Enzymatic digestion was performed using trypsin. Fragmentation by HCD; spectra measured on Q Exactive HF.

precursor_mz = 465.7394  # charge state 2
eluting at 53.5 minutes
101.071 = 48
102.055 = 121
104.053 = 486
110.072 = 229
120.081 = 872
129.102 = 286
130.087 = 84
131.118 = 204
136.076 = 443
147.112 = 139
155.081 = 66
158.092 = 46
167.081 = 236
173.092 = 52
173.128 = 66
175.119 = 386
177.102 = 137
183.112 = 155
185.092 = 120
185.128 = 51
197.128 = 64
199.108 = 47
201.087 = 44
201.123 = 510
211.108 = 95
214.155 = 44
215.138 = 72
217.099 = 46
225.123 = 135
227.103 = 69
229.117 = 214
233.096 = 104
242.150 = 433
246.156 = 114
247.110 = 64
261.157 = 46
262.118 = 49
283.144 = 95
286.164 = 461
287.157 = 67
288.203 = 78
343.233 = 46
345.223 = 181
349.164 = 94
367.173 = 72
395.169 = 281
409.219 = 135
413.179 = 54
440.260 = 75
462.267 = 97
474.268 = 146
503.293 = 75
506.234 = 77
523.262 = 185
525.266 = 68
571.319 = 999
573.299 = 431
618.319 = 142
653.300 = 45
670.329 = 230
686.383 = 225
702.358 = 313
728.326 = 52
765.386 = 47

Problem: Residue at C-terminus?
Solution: R = arginine.

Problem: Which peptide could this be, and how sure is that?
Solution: EVMPEGLR
Confidence: 0.99

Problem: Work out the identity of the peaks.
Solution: 175.12 y1 +R; 288.20 y2 +L; 345.22 y3 +G; 474.27 y4 +E; 571.32 y5 +P; 286.16 y5++; 702.36 y6 +M; 229.12 b2 +EV; 158.09 y1-NH3; 211.11 b2-H2O; 102.06 a1; 201.12 a2; 104.05 immonium M